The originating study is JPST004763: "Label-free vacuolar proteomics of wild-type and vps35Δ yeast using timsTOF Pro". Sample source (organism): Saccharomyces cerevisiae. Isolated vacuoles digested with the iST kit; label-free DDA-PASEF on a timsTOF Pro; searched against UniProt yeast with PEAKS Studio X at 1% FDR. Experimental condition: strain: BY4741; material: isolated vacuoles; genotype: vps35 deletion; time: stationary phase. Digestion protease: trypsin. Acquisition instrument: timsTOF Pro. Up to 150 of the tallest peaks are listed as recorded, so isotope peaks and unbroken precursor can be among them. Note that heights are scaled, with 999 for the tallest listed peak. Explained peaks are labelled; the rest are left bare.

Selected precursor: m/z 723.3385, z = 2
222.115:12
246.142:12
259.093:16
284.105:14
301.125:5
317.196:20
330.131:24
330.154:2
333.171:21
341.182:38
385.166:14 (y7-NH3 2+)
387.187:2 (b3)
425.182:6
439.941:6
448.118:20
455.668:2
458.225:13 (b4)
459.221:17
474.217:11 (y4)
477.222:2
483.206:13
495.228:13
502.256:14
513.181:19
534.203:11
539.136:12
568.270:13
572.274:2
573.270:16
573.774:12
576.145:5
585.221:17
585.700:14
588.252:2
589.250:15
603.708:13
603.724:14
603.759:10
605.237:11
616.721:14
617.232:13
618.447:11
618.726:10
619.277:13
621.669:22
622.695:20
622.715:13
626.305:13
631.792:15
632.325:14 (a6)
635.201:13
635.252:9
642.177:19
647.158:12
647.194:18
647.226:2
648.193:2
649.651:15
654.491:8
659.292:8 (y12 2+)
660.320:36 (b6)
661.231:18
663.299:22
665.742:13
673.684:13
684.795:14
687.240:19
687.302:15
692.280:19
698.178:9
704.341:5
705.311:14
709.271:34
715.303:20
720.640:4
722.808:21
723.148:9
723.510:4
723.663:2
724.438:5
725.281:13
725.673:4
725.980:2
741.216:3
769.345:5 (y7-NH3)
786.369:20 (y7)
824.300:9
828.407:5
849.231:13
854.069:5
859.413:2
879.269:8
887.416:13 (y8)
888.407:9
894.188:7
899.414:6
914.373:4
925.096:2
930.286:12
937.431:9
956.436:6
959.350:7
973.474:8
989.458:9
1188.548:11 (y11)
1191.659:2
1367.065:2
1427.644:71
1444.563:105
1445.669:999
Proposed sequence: KEEATTPTNPDDK (prob. 0.90)
PTMs: none
Theoretical neutral mass: 1444.6682 Da
Precursor mass error: -4.0 ppm
Matched intensity: 6%
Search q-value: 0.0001
Protein: Nucleolar protein 4 (NOP4, P37838)
Observed mass: 1444.662 Da